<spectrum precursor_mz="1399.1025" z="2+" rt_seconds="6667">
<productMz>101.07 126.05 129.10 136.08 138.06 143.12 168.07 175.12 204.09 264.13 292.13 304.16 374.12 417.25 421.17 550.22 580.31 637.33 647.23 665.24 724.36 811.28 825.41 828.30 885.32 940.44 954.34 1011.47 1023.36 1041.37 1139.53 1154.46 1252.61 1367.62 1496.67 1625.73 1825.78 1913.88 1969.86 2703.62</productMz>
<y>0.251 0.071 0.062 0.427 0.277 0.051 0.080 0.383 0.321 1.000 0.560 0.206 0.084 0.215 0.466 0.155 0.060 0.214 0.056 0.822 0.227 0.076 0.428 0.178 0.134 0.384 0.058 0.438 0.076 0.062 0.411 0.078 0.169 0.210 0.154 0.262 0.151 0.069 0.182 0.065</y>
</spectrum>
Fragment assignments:
| m/z | ion |
|---|---|
| 175.12 | y1 +R |
| 304.16 | y2 +E |
| 417.25 | y3 +L |
| 580.31 | y4 +Y |
| 637.33 | y5 +G |
| 724.36 | y6 +S |
| 825.41 | y7 +T |
| 940.44 | y8 +D |
| 1011.47 | y9 +A |
| 1139.53 | y10 +Q |
| 1252.61 | y11 +I |
| 1367.62 | y12 +D |
| 1496.67 | y13 +E |
| 1625.73 | y14 +E |
| 1969.86 | y18 |
| 292.13 | b2 +[Carbamidomethyl]-AY |
| 421.17 | b3 +E |
| 550.22 | b4 +E |
| 665.24 | b5 +D |
| 828.30 | b6 +Y |
| 885.32 | b7 +G |
| 647.23 | b5-H2O |
| 954.34 | b8-H2O |
| 1041.37 | b9-H2O |
| 1154.46 | b10-H2O |
| 101.07 | a1 |
| 264.13 | a2 |
| 374.12 | internal EED |
| 136.08 | imm Y |
Match: [Carbamidomethyl]-AYEEDYGSSLEEDIQADTSGYLER, 75%

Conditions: The specimen is from Homo sapiens. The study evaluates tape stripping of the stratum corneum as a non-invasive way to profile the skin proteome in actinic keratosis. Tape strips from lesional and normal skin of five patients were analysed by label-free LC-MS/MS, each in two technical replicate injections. Sample conditions: material: skin stratum corneum (tape strip); clinical group: actinic keratosis lesion. The peptides come from proteins digested with trypsin. Measured on Q Exactive (HCD).